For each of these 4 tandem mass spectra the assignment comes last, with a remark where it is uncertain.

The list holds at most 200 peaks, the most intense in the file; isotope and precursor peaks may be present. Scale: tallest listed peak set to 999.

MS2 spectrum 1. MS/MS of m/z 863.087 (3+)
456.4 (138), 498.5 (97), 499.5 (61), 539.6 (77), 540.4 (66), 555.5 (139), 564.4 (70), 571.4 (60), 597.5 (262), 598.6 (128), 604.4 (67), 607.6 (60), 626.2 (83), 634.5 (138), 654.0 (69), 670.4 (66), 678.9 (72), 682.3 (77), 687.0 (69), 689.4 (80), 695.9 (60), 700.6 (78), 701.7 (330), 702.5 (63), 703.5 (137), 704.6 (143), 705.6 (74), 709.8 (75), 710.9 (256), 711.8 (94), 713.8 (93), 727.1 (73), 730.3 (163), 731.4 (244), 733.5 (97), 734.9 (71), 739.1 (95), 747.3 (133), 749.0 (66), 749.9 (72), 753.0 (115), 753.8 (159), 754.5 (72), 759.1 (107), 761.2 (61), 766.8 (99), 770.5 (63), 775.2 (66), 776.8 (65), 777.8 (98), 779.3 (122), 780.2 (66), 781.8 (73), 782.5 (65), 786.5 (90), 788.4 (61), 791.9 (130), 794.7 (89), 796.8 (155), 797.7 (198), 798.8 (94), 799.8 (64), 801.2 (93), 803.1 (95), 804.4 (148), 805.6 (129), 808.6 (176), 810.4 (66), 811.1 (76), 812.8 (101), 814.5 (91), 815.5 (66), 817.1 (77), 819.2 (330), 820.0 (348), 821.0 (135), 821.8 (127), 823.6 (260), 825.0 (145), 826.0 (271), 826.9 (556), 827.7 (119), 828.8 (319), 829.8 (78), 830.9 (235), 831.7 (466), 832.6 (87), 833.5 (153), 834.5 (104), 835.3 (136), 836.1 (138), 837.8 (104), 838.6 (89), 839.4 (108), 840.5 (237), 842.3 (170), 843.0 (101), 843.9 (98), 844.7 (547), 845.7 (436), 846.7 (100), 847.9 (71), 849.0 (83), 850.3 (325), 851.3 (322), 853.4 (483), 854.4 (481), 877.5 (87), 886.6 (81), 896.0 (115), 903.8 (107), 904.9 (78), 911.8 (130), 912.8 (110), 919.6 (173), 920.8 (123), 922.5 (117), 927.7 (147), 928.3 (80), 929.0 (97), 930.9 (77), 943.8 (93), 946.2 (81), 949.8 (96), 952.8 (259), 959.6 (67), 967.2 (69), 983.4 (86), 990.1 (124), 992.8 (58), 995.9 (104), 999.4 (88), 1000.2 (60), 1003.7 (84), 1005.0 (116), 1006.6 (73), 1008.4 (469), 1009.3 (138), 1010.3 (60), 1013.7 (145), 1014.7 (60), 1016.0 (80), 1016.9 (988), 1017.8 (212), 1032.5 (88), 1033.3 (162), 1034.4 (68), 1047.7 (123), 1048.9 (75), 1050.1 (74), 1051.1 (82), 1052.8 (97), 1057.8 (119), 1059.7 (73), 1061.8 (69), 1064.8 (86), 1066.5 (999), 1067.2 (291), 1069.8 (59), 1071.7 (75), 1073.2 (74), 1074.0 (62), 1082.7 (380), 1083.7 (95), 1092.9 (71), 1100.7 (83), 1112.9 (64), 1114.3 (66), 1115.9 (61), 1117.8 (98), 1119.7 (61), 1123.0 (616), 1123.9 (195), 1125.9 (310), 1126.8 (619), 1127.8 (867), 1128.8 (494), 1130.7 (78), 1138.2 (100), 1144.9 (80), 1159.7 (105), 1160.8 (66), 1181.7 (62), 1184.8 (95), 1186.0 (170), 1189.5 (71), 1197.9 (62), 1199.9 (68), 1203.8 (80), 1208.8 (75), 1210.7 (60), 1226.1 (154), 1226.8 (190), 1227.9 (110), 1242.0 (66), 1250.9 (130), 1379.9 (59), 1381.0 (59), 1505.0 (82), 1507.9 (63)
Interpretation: DGGLLVQLDGNSHVVYGEEEAAGTR as its M+1 isotope
Certainty: likely
Lower-ranked matches: DGGLLVQLDGN[Deamidated]SHVVYGEEEAAGTR (unlikely)
The extra dalton could be deamidation or an isotope peak.
Observed mass: 2586.239 Da (M+1 peak)
Fragment ions (best match): 1066.5 (y20^2), 1016.9 (y19^2), 1127.8 (b22^2), 1123.0 (y21^2), 1082.7 (y10 or b11), 952.8 (y18^2), 927.7 (b18^2), 555.5 (b6), 456.4 (b5 or b9^2), 703.5 (b14^2), 753.0 (y14^2 or b15^2), 896.0 (y17^2), 733.5 (y7), 604.4 (y6), 1181.7 (y11)

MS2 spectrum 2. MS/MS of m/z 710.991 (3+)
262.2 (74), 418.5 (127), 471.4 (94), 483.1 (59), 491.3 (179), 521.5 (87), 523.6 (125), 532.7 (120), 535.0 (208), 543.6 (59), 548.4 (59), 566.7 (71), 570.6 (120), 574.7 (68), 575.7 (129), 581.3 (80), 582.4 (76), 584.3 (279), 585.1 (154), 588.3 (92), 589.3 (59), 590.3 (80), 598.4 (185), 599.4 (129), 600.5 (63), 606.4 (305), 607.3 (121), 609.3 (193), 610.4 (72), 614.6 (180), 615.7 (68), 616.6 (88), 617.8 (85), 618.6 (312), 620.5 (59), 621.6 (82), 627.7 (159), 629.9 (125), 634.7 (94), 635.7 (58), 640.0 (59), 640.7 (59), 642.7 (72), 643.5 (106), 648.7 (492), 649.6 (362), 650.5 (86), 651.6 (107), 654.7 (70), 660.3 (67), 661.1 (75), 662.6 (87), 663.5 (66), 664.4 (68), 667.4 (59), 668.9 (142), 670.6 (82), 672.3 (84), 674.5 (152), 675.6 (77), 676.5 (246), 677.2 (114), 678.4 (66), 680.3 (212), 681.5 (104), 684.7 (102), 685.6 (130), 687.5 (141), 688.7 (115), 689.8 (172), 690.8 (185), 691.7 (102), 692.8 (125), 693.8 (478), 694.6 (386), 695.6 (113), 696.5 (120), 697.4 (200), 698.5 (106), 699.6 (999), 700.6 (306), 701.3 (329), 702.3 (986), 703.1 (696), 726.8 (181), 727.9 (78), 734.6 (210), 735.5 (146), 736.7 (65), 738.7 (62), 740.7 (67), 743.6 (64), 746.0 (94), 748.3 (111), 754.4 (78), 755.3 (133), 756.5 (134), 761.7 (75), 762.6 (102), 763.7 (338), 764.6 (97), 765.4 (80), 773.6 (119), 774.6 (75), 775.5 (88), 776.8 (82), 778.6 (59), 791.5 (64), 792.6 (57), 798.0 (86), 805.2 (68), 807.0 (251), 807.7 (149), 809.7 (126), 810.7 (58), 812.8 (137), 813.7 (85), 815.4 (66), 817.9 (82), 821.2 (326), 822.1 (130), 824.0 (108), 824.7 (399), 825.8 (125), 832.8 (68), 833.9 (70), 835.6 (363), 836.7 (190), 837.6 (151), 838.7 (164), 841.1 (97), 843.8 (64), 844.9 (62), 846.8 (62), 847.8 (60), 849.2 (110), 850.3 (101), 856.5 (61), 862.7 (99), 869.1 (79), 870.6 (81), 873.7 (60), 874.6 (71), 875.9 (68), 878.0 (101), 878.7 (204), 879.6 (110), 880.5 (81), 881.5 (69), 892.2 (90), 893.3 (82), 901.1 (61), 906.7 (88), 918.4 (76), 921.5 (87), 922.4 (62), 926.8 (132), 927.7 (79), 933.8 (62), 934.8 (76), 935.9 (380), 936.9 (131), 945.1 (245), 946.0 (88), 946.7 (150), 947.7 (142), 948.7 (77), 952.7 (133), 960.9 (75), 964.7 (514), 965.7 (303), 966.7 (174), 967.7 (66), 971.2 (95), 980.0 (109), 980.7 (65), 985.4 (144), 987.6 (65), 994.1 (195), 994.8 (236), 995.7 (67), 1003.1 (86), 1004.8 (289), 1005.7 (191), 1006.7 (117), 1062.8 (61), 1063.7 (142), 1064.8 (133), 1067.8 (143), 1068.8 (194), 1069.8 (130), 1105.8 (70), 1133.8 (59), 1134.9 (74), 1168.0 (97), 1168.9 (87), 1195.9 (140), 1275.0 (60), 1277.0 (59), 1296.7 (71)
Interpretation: SDKPSSLYW[Trp->Kynurenin]VETQDGGDSR
Certainty: likely
Observed mass: 2129.951 Da
Fragment ions: 699.6 (b12^2), 964.7 (y9), 648.7 (b11^2), 935.9 (b17^2), 835.6 (y8), 763.7 (b13^2), 821.2 (b14^2), 606.4 (y6), 965.7 (y9 isotope), 734.6 (y7), 535.0 (b9^2), 878.7 (b8), 1068.8 (b9), 836.7 (y8 isotope), 491.3 (y5), 627.7 (y11^2), 1063.7 (y10), 1069.8 (b9 isotope), 607.3 (y6 isotope), 532.7 (y10^2), 879.6 (b8 isotope), 262.2 (y2), 1296.7 (b11), 901.1 (y16^2), 483.1 (y9^2)

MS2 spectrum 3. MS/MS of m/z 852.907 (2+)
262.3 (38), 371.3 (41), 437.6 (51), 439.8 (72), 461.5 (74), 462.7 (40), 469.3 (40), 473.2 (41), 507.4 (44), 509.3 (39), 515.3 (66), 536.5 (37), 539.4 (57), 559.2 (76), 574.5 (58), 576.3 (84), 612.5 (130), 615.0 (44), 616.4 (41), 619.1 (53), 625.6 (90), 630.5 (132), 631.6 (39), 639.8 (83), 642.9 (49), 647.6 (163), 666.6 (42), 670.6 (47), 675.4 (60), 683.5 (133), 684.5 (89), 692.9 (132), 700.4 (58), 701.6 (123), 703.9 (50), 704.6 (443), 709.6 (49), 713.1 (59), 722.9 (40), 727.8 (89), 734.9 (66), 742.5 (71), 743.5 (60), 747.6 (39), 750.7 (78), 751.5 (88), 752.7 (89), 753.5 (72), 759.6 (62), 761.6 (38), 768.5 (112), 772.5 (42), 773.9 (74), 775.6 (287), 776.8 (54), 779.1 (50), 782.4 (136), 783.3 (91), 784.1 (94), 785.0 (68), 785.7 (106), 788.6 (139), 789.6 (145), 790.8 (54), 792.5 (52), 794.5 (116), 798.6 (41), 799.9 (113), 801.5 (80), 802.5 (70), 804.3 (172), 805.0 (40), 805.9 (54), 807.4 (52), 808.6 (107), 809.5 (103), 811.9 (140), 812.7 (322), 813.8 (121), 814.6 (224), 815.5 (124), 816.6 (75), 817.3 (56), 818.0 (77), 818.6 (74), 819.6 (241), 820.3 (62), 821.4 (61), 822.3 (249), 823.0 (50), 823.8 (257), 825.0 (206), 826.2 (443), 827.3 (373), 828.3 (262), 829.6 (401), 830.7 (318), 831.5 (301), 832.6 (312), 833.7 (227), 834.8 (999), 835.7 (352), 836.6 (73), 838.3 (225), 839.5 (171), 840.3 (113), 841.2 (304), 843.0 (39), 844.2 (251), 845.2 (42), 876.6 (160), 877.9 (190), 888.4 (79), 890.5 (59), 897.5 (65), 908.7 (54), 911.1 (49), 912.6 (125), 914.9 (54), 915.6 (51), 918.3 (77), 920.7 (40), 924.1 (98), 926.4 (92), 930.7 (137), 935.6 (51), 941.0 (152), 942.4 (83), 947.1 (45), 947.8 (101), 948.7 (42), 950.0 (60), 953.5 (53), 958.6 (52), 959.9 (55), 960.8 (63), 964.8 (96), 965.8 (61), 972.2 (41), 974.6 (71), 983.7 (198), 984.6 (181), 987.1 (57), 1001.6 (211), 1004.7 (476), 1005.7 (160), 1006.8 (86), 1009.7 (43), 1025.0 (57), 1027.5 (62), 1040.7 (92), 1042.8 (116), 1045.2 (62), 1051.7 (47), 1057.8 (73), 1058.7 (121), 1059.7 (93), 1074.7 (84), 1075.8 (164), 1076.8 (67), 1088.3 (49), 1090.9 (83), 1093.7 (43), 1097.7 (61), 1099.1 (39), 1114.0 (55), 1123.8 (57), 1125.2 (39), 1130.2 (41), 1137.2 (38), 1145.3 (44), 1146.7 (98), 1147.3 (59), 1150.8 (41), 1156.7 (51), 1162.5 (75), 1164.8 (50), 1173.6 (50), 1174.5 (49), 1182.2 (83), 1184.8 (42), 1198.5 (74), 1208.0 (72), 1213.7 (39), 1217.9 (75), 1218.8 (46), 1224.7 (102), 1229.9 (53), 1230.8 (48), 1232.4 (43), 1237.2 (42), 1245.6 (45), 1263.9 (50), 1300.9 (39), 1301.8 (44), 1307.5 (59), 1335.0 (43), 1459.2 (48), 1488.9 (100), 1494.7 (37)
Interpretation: TVESAAAAGATAGAN[Deamidated]GEGAK
Certainty: probable
Chemical formula: C68H113N21O30 | Calculated monoisotopic mass: 1703.7962 Da | Observed mass: 1703.799 Da
Fragment ions: 1004.7 (y12), 704.6 (y8), 829.6 (b10), 775.6 (y9), 844.2 (precursor-H2O^2), 1001.6 (b12), 983.7 (b12-H2O), 1075.8 (y13), 647.6 (y7), 1005.7 (y12 isotope), 876.6 (y10), 683.5 (b8-H2O), 630.5 (b7), 612.5 (b7-H2O), 912.6 (b11-H2O), 701.6 (b8), 1058.7 (b13), 947.8 (y11), 1146.7 (y14), 1059.7 (b13 isotope), 1040.7 (b13-H2O), 576.3 (y6), 1076.8 (y13 isotope), 1301.8 (b16), 948.7 (y11 isotope), 631.6 (b7 isotope)

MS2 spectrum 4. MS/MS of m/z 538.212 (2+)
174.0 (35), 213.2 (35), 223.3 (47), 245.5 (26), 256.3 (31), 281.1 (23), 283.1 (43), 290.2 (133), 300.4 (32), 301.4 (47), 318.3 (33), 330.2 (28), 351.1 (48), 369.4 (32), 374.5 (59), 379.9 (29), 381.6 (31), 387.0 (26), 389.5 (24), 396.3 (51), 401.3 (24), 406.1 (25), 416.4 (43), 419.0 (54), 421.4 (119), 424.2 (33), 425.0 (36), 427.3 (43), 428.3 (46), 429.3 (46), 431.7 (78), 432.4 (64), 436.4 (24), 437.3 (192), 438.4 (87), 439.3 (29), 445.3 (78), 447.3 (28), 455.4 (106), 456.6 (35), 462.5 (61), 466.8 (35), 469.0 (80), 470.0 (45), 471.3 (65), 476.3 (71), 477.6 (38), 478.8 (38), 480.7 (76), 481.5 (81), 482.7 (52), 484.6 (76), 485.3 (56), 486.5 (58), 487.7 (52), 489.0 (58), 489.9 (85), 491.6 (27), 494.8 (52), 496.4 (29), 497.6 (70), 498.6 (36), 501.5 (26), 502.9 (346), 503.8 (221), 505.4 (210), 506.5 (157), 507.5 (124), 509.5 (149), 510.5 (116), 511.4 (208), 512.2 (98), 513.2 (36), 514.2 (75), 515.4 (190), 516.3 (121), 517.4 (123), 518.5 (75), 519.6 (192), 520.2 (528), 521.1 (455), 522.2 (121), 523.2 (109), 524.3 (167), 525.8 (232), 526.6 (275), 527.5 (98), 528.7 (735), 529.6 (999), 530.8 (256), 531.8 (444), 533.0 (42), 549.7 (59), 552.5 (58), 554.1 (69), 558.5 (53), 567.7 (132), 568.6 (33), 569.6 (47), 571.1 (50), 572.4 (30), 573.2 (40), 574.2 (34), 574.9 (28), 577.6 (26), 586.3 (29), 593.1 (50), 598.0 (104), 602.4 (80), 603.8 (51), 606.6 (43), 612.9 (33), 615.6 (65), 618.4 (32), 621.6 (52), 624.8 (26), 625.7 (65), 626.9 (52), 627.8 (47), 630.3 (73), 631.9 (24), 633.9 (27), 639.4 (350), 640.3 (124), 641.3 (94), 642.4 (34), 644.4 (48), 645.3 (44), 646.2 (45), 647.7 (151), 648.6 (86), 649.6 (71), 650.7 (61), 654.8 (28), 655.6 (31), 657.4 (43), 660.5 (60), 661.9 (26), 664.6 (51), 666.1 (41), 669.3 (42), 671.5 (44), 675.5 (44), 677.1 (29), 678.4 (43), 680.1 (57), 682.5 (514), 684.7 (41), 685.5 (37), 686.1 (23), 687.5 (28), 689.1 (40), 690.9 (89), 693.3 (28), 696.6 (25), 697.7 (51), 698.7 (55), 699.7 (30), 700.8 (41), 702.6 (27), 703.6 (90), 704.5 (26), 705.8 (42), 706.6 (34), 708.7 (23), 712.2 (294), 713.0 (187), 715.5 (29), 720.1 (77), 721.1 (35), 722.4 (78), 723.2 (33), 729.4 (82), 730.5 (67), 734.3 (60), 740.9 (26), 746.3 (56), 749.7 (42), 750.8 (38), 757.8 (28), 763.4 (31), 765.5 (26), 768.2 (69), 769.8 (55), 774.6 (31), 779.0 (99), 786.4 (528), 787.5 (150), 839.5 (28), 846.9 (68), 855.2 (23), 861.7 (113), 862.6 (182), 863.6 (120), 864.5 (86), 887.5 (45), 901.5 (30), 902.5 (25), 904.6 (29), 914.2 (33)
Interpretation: AW[Dioxidation]M[Oxidation]SDFDR
Certainty: probable
Chemical formula: C45H62N12O17S | Calculated monoisotopic mass: 1074.4077 Da | Observed mass: 1074.409 Da
Fragment ions: 529.6 (precursor-H2O^2), 786.4 (y6), 639.4 (y5), 502.9 (y7^2), 437.3 (y3 or b3), 524.3 (b4), 787.5 (y6 isotope), 290.2 (b2 or y2), 640.3 (y5 isotope)

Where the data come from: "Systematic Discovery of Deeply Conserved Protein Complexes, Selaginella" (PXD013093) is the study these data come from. The sample analysed here came from Selaginella moellendorffii. Protease used: trypsin. The data come from Orbitrap Fusion Lumos. Fragments were measured at unit resolution, so match them within 0.5 m/z.